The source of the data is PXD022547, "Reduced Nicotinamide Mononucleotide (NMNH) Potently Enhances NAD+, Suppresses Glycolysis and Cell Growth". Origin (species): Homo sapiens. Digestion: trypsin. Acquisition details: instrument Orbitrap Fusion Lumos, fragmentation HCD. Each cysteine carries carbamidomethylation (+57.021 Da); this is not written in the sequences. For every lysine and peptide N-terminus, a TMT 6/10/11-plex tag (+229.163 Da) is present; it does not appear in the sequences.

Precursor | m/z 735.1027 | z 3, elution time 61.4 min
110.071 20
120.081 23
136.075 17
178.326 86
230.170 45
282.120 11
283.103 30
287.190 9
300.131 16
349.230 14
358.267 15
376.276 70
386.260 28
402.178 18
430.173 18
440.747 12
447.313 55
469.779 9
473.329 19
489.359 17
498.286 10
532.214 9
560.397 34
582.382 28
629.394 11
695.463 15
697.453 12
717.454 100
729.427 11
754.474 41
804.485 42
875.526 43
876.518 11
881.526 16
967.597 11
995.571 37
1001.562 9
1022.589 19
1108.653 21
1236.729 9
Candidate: GVPVIADGGIQNVGHIAK (0.99)
Mods: only the fixed ones
Formula: C93[13C]8H169N25[15N]2O27
Theoretical neutral mass: 2202.2890 Da
Mass error: -1.3 ppm
Intensity explained: 48%
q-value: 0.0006
From protein: Inosine-5'-monophosphate dehydrogenase 2 (IMPDH2, P12268)
Residues: 358-375
Species: Homo sapiens
Neutral mass: 2202.286 Da
Stretches of unproven order: P3-V4, A6-D7, N12-V13
Matched peaks:
m/z 110.071: immonium H
m/z 230.170: tag ion
m/z 287.190: b1+
m/z 349.230: y4++
m/z 358.267: a2+
m/z 376.276: y1+
m/z 386.260: b2+
m/z 447.313: y2+
m/z 560.397: y3+
m/z 582.382: b4+
m/z 695.463: b5+
m/z 697.453: y4+
m/z 729.427: parent-NH3+++
m/z 754.474: y5+
m/z 881.526: b7+
m/z 967.597: y7+
m/z 995.571: b9+
m/z 1108.653: b10+
m/z 1236.729: b11+